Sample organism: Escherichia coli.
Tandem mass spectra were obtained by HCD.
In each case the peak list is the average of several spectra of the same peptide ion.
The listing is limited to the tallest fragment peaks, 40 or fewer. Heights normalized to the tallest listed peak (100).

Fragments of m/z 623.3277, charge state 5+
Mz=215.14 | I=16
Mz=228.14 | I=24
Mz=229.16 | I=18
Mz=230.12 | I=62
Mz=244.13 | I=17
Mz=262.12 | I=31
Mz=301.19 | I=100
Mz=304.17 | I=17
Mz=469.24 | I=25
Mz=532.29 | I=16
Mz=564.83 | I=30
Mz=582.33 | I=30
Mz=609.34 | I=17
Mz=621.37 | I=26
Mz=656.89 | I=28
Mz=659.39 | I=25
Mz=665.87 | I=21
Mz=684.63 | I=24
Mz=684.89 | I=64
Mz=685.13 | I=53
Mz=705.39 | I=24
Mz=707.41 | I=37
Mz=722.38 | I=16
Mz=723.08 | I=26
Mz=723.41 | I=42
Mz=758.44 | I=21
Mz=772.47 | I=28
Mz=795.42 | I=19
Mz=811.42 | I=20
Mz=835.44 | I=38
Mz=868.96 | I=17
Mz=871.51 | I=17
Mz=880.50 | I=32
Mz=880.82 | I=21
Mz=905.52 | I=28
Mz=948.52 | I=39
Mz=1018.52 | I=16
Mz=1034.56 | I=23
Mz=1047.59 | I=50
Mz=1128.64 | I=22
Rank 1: TPNGVLVASGKHEDMYTAINELINKLER (good)
Modifications: none
Chemical formula: C135H222N38O44S
Cleavages seen: 10 of 27
Species: Escherichia coli
What each peak is: 304.17 [y_2], 469.24 [b_5], 564.83 [y_9(2+)], 582.33 [b_6], 621.37 [y_10(2+)], 656.89 [y_11(2+)], 659.39 [y_5], 707.41 [y_12(2+)], 772.47 [y_6], 811.42 [y_21(3+)], 1128.64 [y_9]